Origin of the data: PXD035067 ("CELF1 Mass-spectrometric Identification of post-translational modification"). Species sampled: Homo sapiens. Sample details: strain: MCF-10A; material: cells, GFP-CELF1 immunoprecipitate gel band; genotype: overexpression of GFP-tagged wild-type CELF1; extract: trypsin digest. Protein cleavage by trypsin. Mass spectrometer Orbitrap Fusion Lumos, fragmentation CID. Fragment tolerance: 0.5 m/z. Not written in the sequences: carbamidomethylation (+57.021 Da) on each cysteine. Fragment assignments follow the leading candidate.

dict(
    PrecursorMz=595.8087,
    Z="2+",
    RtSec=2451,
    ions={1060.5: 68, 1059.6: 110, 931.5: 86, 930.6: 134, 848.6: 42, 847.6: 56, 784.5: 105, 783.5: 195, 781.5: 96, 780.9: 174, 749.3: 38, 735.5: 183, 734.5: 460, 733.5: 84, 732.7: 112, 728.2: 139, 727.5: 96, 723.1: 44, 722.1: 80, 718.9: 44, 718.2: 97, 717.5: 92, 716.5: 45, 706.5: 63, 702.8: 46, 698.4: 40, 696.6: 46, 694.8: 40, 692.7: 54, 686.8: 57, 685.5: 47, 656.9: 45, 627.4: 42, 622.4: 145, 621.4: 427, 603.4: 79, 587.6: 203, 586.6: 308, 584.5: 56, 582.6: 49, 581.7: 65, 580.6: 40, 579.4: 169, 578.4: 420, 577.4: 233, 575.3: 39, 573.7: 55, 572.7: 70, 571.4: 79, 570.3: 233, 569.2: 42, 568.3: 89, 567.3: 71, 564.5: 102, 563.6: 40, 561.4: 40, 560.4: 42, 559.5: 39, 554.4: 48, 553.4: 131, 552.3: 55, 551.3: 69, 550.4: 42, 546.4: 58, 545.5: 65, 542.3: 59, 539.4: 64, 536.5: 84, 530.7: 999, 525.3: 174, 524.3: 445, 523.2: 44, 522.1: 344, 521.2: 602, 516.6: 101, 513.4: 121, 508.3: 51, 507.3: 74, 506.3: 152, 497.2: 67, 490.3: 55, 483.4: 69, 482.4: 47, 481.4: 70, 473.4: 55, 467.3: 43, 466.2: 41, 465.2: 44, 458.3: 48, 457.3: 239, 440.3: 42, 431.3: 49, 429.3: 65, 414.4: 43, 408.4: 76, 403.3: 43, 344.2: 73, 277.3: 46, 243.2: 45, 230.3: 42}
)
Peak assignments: 408.4 (y3), 564.5 (y4), 621.4 (y5), 734.5 (y6), 847.6 (y7), 230.3 (b2), 344.2 (b3), 457.3 (b4), 570.3 (b5), 627.4 (b6), 783.5 (b7), 930.6 (b8), 1059.6 (b9), 530.7 (b9++), 603.4 (y5-H2O), 716.5 (y6-H2O), 717.5 (y6-NH3), 440.3 (b4-NH3), 553.4 (b5-NH3), 429.3 (a4), 586.6 (precursor-H2O++), 458.3 (b4 isotope), 554.4 (b5-NH3 isotope), 571.4 (b5 isotope), 622.4 (y5 isotope), 735.5 (y6 isotope), 784.5 (b7 isotope), 931.5 (b8 isotope), 1060.5 (b9 isotope)
Rank 1: DNNLLGRFEL, 99%
Mods: none | Molecular formula: C52H83N15O17 | Theoretical neutral mass: 1189.6091 Da | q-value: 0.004 | Measured neutral mass: 1189.603 Da | Order not shown by the fragments: D1-N2